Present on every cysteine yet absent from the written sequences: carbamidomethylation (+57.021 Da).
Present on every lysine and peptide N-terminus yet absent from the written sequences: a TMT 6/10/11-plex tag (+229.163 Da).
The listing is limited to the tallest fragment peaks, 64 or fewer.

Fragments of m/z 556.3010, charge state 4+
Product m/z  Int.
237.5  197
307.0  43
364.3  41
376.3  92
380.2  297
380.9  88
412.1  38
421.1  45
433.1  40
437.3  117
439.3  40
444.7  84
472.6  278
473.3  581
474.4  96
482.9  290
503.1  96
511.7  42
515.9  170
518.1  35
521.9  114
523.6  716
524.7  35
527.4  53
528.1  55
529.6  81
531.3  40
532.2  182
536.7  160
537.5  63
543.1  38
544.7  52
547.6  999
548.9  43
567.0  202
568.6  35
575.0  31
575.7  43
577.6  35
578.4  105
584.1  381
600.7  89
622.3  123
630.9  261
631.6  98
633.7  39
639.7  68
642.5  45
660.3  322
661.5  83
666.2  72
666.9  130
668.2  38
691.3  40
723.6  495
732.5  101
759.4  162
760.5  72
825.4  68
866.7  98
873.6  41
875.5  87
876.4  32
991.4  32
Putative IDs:
- SETLVNAQQT[+79.9663]PLGTPK: 0.85
- SETLVNAQQTPLGT[+79.9663]PK: 0.15
Precursor mass error: -0.5 ppm | Intensity explained: 38% | Bonds covered: 7 of 15 | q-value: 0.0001 | Species: Mus musculus | Precursor neutral mass: 2221.175 Da | Residues the ladder does not order: S1-L4, A7-Q8, T10-T14
Fragment assignments, assuming the first:
237.5 y2^2+
376.3 y1
473.3 y2
474.4 y2 isotope
532.2 p-H3PO4^4+
536.7 b8^2+
567.0 y8-H2O^2+
575.7 y8^2+
600.7 b9^2+
630.9 y9-H2O^2+
660.3 b4
661.5 b4 isotope
723.6 y11-H2O^2+
732.5 y11^2+
759.4 b5
760.5 b5 isotope
866.7 b14-H2O^2+
873.6 b6
875.5 b14^2+ or b15-H3PO4^2+

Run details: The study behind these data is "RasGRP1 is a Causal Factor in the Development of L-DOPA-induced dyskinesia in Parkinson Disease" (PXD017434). Source species: Mus musculus. Sample conditions: material: striatum; treatment: L-DOPA; extract: phosphopeptide enrichment (Fe-NTA). Digestion: trypsin. The instrument in this experiment was Orbitrap Fusion; ions were fragmented by CID. Fragment masses are of low resolution, good to about 0.5 m/z.